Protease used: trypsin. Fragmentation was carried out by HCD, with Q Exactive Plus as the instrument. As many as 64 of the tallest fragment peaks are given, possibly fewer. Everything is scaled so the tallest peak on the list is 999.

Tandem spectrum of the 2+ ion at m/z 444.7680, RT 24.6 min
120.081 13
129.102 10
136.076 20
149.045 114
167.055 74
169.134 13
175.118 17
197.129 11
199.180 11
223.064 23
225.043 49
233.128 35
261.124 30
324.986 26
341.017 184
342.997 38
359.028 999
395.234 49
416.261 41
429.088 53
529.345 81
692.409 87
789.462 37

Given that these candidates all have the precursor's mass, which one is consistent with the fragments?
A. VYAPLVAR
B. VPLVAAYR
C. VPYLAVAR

C, that is, VPYLAVAR.

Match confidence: 99%
Matched peaks: 136.076 -> immonium Y | 169.134 -> a2 | 175.118 -> y1 | 197.129 -> b2 | 395.234 -> y7^2+ | 416.261 -> y4 | 529.345 -> y5 | 692.409 -> y6 | 789.462 -> y7